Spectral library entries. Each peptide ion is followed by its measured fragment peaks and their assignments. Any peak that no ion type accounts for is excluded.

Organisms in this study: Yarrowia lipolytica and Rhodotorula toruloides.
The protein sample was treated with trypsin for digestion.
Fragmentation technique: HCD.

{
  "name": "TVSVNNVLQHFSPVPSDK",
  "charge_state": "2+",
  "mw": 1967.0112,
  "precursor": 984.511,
  "peakList": [[147.111, 7, "y1"], [173.127, 18, "a2"], [201.123, 9, "b2"], [262.139, 6, "y2"], [270.143, 7, "b3-H2O"], [288.155, 5, "b3"], [300.116, 5, "internal PSD"], [349.172, 6, "y3"], [369.214, 6, "b4-H2O"], [428.213, 10, "y4-H2O"], [446.224, 100, "y4"], [642.346, 25, "y6"], [696.365, 5, "b7-H2O"], [729.377, 21, "y7"], [791.410, 11, "y14++"], [840.940, 11, "y15++"], [876.440, 12, "y8"], [884.457, 35, "y16++"], [975.505, 22, "prec-H2O++"], [1013.506, 28, "y9"], [1092.578, 8, "b10"], [1124.523, 8, "y10-NH3"], [1141.556, 14, "y10"], [1239.659, 10, "b11"], [1254.651, 38, "y11"], [1326.683, 23, "b12"], [1353.708, 9, "y12"], [1467.768, 13, "y13"], [1505.770, 6, "b14-NH3"], [1522.801, 51, "b14"], [1581.805, 16, "y14"]]
}
Confidence in the match: firm